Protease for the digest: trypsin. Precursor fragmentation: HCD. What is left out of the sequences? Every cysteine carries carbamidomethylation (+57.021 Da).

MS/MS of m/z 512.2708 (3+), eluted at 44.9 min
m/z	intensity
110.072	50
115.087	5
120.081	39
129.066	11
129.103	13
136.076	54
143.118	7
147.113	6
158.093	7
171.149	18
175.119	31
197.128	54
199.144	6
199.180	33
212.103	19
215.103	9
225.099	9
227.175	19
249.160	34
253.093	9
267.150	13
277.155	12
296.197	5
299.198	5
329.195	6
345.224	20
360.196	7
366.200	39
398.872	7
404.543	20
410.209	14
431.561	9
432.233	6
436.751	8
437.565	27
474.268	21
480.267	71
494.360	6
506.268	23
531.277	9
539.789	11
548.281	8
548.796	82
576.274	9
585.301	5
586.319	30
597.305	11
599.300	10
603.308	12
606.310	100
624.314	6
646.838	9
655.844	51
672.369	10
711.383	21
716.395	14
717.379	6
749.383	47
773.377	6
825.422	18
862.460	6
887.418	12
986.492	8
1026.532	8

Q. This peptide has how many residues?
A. 13 residues.

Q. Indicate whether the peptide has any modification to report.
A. Yes; cyclisation to pyroglutamate on the N-terminus.

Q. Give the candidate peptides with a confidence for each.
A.
#1 [Gln->pyro-Glu]-QIVDHSRLEEGIR, probability 99%

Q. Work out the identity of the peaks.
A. 110.072 is imm. H | 158.093 is y1-NH3 | 175.119 is y1 | 197.128 is a2 | 215.103 is internal-VD | 225.099 is internal-HS | 253.093 is internal-DH | 296.197 is a3 | 345.224 is y3 | 404.543 is y10(3+) | 410.209 is b7(2+) | 436.751 is y7(2+) | 437.565 is y11(3+) | 474.268 is y4 | 480.267 is y8(2+) | 506.268 is prec-H2O(3+) | 531.277 is b9(2+) | 539.789 is y9-H2O(2+) | 548.281 is a5 | 548.796 is y9(2+) | 576.274 is b5 | 585.301 is y5-H2O | 597.305 is y10-H2O(2+) | 603.308 is y5 | 606.310 is y10(2+) | 646.838 is y11-H2O(2+) | 655.844 is y11(2+) | 716.395 is y6